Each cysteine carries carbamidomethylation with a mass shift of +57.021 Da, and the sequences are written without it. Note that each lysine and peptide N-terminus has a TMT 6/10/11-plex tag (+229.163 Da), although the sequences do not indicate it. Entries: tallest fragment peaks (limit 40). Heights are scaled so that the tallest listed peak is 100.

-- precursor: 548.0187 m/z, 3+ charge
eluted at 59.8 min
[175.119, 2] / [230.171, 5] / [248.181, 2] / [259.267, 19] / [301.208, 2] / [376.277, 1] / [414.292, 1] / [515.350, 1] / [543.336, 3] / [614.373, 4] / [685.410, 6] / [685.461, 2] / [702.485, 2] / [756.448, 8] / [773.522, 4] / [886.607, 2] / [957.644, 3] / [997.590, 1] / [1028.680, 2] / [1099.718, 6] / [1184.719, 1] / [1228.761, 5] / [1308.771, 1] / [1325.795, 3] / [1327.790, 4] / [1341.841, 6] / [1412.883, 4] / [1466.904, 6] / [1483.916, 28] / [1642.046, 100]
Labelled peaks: y1 +R (175.119) | y4 +GIK (702.485) | y5 +A (773.522) | y6 +I (886.607) | y7 +A (957.644) | y8 +A (1028.680) | y9 +A (1099.718) | y10 +E (1228.761) | y11 +I (1341.841) | b1 +A (301.208) | b2 +I (414.292) | b3 +E (543.336) | b4 +A (614.373) | b5 +A (685.410) | b6 +A (756.448) | b9 +IAG (997.590) | y2-NH3 (515.350) | y4-NH3 (685.461) | parent (1642.046) | tag ion (230.171)
Candidates:
- AIEAAAIAGIKR (99%)
Precursor mass error: -0.0 ppm
Share of listed intensity explained: 70%
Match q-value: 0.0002
Organism: Bacillus subtilis

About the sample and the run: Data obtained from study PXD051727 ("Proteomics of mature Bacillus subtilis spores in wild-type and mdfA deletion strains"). Biological source: Bacillus subtilis PY79. Experimental condition: strain: PY79; material: mature spores; extract: high pH reversed-phase peptide fraction; fraction: 7. Protease: trypsin. Data acquired on Orbitrap Fusion.